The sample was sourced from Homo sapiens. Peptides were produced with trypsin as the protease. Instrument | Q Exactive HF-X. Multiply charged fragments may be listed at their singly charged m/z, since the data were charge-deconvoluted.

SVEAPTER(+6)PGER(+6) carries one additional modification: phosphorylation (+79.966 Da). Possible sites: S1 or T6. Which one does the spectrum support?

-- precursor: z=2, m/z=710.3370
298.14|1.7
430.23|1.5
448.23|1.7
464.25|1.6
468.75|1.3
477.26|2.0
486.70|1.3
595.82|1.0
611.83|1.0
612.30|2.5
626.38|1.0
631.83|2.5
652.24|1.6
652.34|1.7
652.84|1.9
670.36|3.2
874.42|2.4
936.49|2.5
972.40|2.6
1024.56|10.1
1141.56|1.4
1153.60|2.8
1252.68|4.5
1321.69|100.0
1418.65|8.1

The position is S1, as in S(ph)VEAPTER(+6)PGER(+6). The ions y(9) at 1024.56, y(10) at 1153.60 and y(11) at 1252.68 fit S1 and not T6.

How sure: 99%
Fragment matches: 464.25 y(4), 626.38 y(5), 477.26 y(8)^2, 1024.56 y(9), 1153.60 y(10), 1252.68 y(11), 936.49 y(8)-17, 468.75 y(8)-17^2, 298.14 b(3)-98, 1141.56 b(11)-98